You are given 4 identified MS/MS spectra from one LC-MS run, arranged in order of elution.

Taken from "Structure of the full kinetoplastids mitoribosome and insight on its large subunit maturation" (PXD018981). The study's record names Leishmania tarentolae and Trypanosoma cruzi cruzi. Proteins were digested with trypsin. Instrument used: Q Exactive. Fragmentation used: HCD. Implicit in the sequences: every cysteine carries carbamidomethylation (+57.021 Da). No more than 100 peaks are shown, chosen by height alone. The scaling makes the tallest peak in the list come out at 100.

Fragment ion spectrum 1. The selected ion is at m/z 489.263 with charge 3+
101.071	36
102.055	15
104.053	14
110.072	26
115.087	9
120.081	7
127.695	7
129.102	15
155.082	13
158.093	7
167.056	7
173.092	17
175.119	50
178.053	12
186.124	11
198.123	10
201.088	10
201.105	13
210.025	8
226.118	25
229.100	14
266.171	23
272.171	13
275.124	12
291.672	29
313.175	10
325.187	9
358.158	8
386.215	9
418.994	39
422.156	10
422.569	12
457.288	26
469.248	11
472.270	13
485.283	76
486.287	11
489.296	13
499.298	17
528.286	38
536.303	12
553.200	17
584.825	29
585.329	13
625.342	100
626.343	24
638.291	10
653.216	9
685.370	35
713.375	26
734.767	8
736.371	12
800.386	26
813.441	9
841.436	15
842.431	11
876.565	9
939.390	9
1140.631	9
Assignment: ARSGIPMQPPQQR, secure, 99%
PTMs: none | Chemical formula: C61H104N22O18S
Identified fragments: 175.119 = y1, 528.286 = y4, 625.342 = y5, 313.175 = y5(2+), 158.093 = b3(2+), 485.283 = b5, 291.672 = b6(2+), 713.375 = b7, 841.436 = b8, 736.371 = y6-NH3, 457.288 = a5, 813.441 = a8, 101.071 = imm Q, 104.053 = imm M, 486.287 = b5 iso1, 626.343 = y5 iso1
Probable co-eluting peptide: HHM[+15.9949]MIDGEINPR [z=3] - 272.171 = y2, 275.124 = b2, 386.215 = y3, 499.298 = y4, 553.200 = b4, 800.386 = y7

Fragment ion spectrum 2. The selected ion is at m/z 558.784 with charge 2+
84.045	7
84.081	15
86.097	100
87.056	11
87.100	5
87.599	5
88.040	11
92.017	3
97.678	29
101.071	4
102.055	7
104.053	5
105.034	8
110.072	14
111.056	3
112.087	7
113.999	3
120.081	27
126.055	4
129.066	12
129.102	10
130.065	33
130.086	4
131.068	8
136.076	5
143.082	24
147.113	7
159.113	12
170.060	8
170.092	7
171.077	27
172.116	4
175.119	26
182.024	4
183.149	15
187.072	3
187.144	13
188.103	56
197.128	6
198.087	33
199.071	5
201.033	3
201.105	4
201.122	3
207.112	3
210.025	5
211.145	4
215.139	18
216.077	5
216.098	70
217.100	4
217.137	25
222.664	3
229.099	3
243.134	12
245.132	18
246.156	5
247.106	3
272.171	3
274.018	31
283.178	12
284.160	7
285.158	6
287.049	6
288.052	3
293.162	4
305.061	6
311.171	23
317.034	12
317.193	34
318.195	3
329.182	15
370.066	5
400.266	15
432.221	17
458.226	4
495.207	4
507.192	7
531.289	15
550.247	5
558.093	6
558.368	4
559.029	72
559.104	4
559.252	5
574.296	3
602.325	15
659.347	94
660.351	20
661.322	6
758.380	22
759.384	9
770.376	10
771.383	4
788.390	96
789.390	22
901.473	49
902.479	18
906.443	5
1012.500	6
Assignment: NTLEGAVDAAR, secure, 99%
PTMs: none | Chemical formula: C45H77N15O18
Identified fragments: 175.119 = y1, 246.156 = y2, 317.193 = y3, 432.221 = y4, 531.289 = y5, 602.325 = y6, 659.347 = y7, 788.390 = y8, 901.473 = y9, 216.098 = b2, 329.182 = b3, 458.226 = b4, 770.376 = y8-H2O, 198.087 = b2-H2O, 199.071 = b2-NH3, 311.171 = b3-H2O, 87.056 = a1, 188.103 = a2, 101.071 = int GA-CO, 129.066 = int GA, 143.082 = int AA, 187.072 = int EG, 187.144 = int TL-CO, 197.128 = int TL-H2O, 215.139 = int TL, 243.134 = int LE, 84.045 = imm E-H2O, 86.097 = imm L/I, 88.040 = imm D, 102.055 = imm E, 112.087 = imm R-NH3, 87.100 = imm L/I iso1, 217.100 = b2 iso1, 318.195 = y3 iso1, 660.351 = y7 iso1, 771.383 = y8-H2O iso1, 789.390 = y8 iso1, 902.479 = y9 iso1

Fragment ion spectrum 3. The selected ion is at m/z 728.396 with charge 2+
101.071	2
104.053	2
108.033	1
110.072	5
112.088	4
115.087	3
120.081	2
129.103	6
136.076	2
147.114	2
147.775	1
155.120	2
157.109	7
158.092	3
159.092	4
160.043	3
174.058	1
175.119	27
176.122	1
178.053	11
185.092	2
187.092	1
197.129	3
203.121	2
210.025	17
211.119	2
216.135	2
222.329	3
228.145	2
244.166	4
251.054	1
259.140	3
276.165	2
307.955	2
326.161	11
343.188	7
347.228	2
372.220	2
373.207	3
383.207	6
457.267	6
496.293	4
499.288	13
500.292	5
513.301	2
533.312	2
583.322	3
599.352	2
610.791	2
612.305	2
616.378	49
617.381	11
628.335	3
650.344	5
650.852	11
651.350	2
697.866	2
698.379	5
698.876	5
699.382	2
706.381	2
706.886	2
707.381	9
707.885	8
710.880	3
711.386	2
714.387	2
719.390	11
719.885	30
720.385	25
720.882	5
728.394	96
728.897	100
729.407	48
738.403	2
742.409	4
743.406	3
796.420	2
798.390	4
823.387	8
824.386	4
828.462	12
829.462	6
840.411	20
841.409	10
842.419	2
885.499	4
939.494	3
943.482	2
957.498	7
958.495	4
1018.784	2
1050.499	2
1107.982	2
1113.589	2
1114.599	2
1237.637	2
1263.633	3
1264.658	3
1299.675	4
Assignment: WRREPDLGGITR, probable, 90%; alternatively RWREPDLGGITR, outside chance, 5%
These differ by one swap of neighbours.
PTMs: none | Chemical formula: C63H102N22O18
Identified fragments for the leading candidate: 175.119 = y1, 276.165 = y2, 616.378 = y6, 828.462 = y8, 957.498 = y9, 1113.589 = y10, 343.188 = b2, 499.288 = b3, 628.335 = b4, 840.411 = b6, 157.109 = y1-H2O, 158.092 = y1-NH3, 259.140 = y2-NH3, 372.220 = y3-NH3, 599.352 = y6-NH3, 714.387 = y7-NH3, 939.494 = y9-H2O, 326.161 = b2-NH3, 707.381 = b5-H2O, 823.387 = b6-NH3, 1050.499 = b9-NH3, 1264.658 = b11-NH3, 719.390 = precursor-H2O(2+), 719.885 = precursor-NH3(2+), 728.394 = precursor(2+), 383.207 = int REP, 112.088 = imm R-NH3, 159.092 = imm W, 176.122 = y1 iso1, 500.292 = b3 iso1, 617.381 = y6 iso1, 720.385 = precursor-NH3(2+) iso1, 720.882 = precursor-NH3(2+) iso2, 728.897 = precursor(2+) iso1, 824.386 = b6-NH3 iso1, 829.462 = y8 iso1, 841.409 = b6 iso1, 842.419 = b6 iso2, 958.495 = y9 iso1, 1114.599 = y10 iso1

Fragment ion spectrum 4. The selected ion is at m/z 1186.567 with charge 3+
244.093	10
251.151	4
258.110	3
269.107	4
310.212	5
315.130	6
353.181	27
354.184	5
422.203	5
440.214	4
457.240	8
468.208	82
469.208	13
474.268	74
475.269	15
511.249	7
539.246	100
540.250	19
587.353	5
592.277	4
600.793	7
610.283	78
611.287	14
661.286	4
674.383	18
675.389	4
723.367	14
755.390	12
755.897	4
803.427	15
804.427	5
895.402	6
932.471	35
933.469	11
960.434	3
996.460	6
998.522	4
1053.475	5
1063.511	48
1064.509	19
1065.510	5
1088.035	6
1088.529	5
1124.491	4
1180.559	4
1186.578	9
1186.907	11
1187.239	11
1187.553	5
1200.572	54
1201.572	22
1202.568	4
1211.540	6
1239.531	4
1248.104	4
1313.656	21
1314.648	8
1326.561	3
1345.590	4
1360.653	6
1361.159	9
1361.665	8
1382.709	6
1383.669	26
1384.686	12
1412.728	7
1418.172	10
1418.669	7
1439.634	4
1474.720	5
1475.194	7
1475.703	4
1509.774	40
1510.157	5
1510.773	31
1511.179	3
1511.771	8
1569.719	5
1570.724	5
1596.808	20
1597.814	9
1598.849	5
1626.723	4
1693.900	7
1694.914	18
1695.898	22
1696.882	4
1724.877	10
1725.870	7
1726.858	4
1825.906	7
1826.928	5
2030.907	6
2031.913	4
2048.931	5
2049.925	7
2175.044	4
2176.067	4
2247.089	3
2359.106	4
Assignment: [-17.0265]-QLQDAALDGTGKSDWYTGASPVLHMEESIPTTR, secure, 99%
PTMs: cyclisation to pyroglutamate on the N-terminus | Chemical formula: C154H237N41O54S
Identified fragments: 474.268 = y4, 587.353 = y5, 674.383 = y6, 803.427 = y7, 932.471 = y8, 1063.511 = y9, 1200.572 = y10, 600.793 = y10(2+), 1313.656 = y11, 1412.728 = y12, 1509.774 = y13, 755.390 = y13(2+), 1596.808 = y14, 1724.877 = y16, 1825.906 = y17, 2175.044 = y19, 1088.035 = y19(2+), 1360.653 = y25(2+), 1418.172 = y26(2+), 1474.720 = y27(2+), 353.181 = b3, 468.208 = b4, 539.246 = b5, 610.283 = b6, 723.367 = b7, 895.402 = b9, 996.460 = b10, 1053.475 = b11, 1569.719 = b15, 2048.931 = b20, 1248.104 = b24(2+), 457.240 = y4-NH3, 2359.106 = y21-H2O, 592.277 = b6-H2O, 2030.907 = b20-H2O, 440.214 = a4, 511.249 = a5, 1180.559 = precursor-H2O(3+), 244.093 = int QD, 251.151 = int LH, 258.110 = int DAA, 269.107 = int HM, 310.212 = int PVL, 315.130 = int QDA, 354.184 = b3 iso1, 469.208 = b4 iso1, 475.269 = y4 iso1, 540.250 = b5 iso1, 611.287 = b6 iso1, 675.389 = y6 iso1, 755.897 = y13(2+) iso1, 804.427 = y7 iso1, 933.469 = y8 iso1, 1064.509 = y9 iso1, 1065.510 = y9 iso2, 1088.529 = y19(2+) iso1, 1201.572 = y10 iso1, 1202.568 = y10 iso2, 1314.648 = y11 iso1, 1361.159 = y25(2+) iso1, 1361.665 = y25(2+) iso2, 1418.669 = y26(2+) iso1, 1510.773 = y13 iso1, 1511.771 = y13 iso2, 1570.724 = b15 iso1, 1597.814 = y14 iso1, 1725.870 = y16 iso1, 2031.913 = b20-H2O iso1, 2049.925 = b20 iso1